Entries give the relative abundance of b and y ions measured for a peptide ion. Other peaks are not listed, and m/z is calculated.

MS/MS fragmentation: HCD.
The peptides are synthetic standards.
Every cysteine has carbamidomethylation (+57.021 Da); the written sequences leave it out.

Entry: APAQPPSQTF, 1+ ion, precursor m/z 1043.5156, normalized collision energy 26
368.193 / 3 [b4]
465.246 / 3 [b5]
579.277 / 1 [y5]
649.330 / 2 [b7]
676.330 / 100 [y6]
777.389 / 6 [b8]
804.389 / 3 [y7]
878.437 / 4 [b9]
972.479 / 2 [y9]

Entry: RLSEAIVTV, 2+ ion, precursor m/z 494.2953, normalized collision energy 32
118.086 / 13 [y1]
219.134 / 60 [y2]
279.156 / 1 [b5++]
318.202 / 2 [y3]
335.698 / 2 [b6++]
435.756 / 7 [b8++]
486.267 / 7 [b4]
557.304 / 43 [b5]
670.388 / 100 [b6]
769.457 / 72 [b7]
870.504 / 12 [b8]

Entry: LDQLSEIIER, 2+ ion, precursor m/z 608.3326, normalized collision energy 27
175.119 / 7 [y1]
229.118 / 16 [b2]
304.162 / 10 [y2]
357.177 / 48 [b3]
373.706 / 1 [y6++]
417.246 / 18 [y3]
470.261 / 9 [b4]
494.277 / 10 [y8++]
530.330 / 17 [y4]
551.791 / 2 [y9++]
557.293 / 3 [b5]
659.372 / 19 [y5]
686.336 / 2 [b6]
746.404 / 100 [y6]
799.420 / 2 [b7]
859.488 / 43 [y7]
987.547 / 18 [y8]
1102.574 / 15 [y9]

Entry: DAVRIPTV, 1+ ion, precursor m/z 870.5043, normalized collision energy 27
286.140 / 4 [b3]
316.187 / 16 [y3]
429.271 / 3 [y4]
442.241 / 26 [b4]
555.325 / 27 [b5]
585.372 / 3 [y5]
684.440 / 3 [y6]
753.425 / 4 [b7]
755.477 / 100 [y7]

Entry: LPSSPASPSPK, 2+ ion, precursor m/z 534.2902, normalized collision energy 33
147.113 / 2 [y1]
211.144 / 19 [b2]
244.166 / 21 [y2]
298.176 / 6 [b3]
331.198 / 2 [y3]
342.190 / 21 [y7++]
385.208 / 7 [b4]
385.706 / 6 [y8++]
428.250 / 23 [y4]
477.748 / 100 [y10++]
515.282 / 15 [y5]
586.320 / 10 [y6]
640.330 / 2 [b7]
683.372 / 84 [y7]
770.404 / 47 [y8]
824.415 / 2 [b9]
857.436 / 97 [y9]
954.489 / 28 [y10]

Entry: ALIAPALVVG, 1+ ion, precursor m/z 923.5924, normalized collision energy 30
185.128 / 39 [b2]
298.213 / 100 [b3]
369.250 / 70 [b4]
466.302 / 89 [b5]
537.340 / 74 [b6]
555.350 / 94 [y6]
626.387 / 26 [y7]
650.424 / 50 [b7]
749.492 / 36 [b8]